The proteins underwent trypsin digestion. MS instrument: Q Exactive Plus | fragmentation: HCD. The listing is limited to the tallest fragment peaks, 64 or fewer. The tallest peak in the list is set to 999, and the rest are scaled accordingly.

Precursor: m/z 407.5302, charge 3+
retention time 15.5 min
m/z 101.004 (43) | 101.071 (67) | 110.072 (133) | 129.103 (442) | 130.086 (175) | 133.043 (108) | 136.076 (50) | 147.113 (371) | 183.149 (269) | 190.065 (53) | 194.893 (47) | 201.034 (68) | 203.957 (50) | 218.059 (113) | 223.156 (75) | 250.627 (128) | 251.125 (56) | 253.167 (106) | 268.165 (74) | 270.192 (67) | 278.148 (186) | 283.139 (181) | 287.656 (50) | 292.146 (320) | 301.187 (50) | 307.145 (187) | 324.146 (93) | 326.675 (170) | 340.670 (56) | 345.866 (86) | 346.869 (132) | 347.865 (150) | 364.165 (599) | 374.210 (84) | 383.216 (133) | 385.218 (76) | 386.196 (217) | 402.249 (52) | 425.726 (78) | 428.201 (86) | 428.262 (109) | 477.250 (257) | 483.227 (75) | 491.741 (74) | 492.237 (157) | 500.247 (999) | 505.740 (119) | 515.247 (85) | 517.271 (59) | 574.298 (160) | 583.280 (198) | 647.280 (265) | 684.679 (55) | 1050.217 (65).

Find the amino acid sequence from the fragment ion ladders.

The neutral mass calculated from the precursor m/z 407.5302 and charge 3+ is 1219.569 Da.

y ladder (C-terminus first), start = water + proton (19.018):
y1 147.113: +128.095 = K
y2 307.145: +160.032 = C(+57.02)
y3 364.165: +57.020 = G
y4 477.250: +113.085 = L/I
y5 574.298: +97.048 = P
Beyond the last y ion, up to the whole peptide (MH+): 646.28 = a stretch of undetermined residues

b fragments, read from the N-terminus, starting with one proton (1.007):
b2 270.192: +269.185 = tentatively L/I + R, order unknown
b3 385.218: +115.026 = D
b4 500.247: +115.029 = D
b5 647.280: +147.033 = M(+15.99)

These singly charged ions give only part of the sequence: <269.185>DDM[+15.9949]PLGC[+57.0215]K. Each L may be isoleucine.

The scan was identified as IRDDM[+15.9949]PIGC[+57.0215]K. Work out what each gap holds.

IR accounts for the 269.185 gap (calc. 269.185).
The peptide's calculated mass is 1219.569 Da.

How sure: 0.99
Marked peaks: 147.113 [y1]; 307.145 [y2]; 364.165 [y3]; 477.250 [y4]; 574.298 [y5]; 287.656 [y5++]; 270.192 [b2]; 385.218 [b3]; 500.247 [b4]; 250.627 [b4++]; 647.280 [b5]; 324.146 [b5++]; 129.103 [y1-H2O]; 130.086 [y1-NH3]; 253.167 [b2-NH3]; 483.227 [b4-NH3]; 583.280 [b5-CH4SO]; 386.196 [prec-CH4SO+++]; 190.065 [internal GC[+57.0215]-CO]; 218.059 [internal GC[+57.0215]]; 268.165 [internal PIG]; 133.043 [immonium C(cam)]